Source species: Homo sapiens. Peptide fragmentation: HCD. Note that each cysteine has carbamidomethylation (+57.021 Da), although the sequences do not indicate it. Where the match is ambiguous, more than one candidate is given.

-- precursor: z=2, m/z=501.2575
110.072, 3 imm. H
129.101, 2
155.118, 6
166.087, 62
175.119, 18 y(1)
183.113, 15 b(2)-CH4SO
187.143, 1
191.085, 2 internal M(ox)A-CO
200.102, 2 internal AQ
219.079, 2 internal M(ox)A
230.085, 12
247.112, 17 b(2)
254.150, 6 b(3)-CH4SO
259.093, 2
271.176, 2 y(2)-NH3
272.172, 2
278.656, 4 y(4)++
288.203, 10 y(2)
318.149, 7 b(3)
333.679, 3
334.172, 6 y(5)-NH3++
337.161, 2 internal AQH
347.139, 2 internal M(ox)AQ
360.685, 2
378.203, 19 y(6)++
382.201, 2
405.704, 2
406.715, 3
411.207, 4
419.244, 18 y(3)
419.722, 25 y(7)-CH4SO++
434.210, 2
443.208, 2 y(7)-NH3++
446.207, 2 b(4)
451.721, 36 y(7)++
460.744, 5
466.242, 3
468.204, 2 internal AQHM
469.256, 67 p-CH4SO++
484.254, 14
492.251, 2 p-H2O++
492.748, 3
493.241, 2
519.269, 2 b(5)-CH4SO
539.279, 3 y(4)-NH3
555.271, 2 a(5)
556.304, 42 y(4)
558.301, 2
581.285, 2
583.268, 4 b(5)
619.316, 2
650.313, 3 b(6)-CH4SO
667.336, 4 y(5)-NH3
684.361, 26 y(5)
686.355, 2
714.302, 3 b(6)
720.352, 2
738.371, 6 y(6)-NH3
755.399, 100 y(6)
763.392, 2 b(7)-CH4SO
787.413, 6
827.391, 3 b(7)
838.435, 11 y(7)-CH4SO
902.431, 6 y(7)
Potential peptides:
- VM(ox)AQHMIR | secure, 99%
Mods: oxidation on M2
Molecular formula: C41H72N14O11S2
Calculated mass: 1000.4946 Da
Mass error: +5.8 ppm
Bond coverage: 7 of 7
From protein: Large proline-rich protein BAG6 (BAG6, P46379)
Residues the ladder does not order: none